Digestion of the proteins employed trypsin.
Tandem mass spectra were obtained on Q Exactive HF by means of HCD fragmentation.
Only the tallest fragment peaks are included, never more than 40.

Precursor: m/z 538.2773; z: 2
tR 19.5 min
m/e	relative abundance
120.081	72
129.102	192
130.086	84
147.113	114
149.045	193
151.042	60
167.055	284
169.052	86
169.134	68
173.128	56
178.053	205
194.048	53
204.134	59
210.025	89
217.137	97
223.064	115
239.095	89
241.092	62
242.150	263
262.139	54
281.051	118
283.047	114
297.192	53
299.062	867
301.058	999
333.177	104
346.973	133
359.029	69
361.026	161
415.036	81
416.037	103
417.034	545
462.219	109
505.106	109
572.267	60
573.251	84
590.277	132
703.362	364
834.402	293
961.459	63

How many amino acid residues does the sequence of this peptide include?
10 residues long.

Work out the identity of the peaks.
147.113 is y1 | 262.139 is y2 | 333.177 is y3 | 462.219 is y4 | 590.277 is y5 | 703.362 is y6 | 834.402 is y7 | 242.150 is b3 | 129.102 is y1-H2O | 130.086 is y1-NH3 | 572.267 is y5-H2O | 573.251 is y5-NH3

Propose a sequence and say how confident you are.
AGLMLQEADK 99%

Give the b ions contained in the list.
b3.

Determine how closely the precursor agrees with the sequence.
Error in ppm: +2.0 (calculated m/z 538.2762).